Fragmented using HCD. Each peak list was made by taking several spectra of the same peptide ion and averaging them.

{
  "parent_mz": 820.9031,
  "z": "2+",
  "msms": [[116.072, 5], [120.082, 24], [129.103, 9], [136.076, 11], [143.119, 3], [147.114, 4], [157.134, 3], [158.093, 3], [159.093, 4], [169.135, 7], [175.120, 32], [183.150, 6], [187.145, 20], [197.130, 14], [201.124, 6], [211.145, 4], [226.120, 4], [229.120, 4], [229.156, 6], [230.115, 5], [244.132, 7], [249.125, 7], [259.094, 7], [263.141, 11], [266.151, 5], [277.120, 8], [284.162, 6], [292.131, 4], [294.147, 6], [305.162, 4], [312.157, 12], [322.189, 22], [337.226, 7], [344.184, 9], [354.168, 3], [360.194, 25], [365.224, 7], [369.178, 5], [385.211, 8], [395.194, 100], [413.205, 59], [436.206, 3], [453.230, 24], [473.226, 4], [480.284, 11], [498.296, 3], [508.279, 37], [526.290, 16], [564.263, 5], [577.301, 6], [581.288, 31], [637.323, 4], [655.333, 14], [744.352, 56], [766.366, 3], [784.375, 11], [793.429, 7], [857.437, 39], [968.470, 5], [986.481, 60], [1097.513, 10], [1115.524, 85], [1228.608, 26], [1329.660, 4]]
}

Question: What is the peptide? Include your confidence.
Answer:
  Q(-17.03)SLTLEELYQMFR: high

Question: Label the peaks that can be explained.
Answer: {"175.120": "y1", "322.189": "y2", "453.230": "y3", "581.288": "y4", "744.352": "y5", "857.437": "y6", "986.481": "y7", "1115.524": "y8", "1228.608": "y9", "1329.660": "y10", "312.157": "b3", "413.205": "b4", "526.290": "b5", "655.333": "b6", "784.375": "b7", "158.093": "y1-NH3", "305.162": "y2-NH3", "436.206": "y3-NH3", "564.263": "y4-NH3", "968.470": "y7-H2O", "1097.513": "y8-H2O", "294.147": "b3-H2O", "395.194": "b4-H2O", "508.279": "b5-H2O", "637.323": "b6-H2O", "766.366": "b7-H2O", "284.162": "a3", "385.211": "a4", "498.296": "a5", "201.124": "int(SL)", "259.094": "int(EE)", "292.131": "int(YQ)", "344.184": "int(TLE)", "473.226": "int(TLEE)", "120.082": "imm. F", "136.076": "imm. Y"}

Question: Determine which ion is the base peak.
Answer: m/z 395.194 is assigned as b4-H2O, that is, the first 4 residues (QSLT), charge 1+ after loss of water.

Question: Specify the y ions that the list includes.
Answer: y1, y2, y3, y4, y5, y6, y7, y8, y9 and y10.

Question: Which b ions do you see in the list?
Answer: b3, b4, b5, b6 and b7.

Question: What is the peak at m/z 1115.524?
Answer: The peak at m/z 1115.524 is y8: the last 8 residues (EELYQMFR), charge 1+.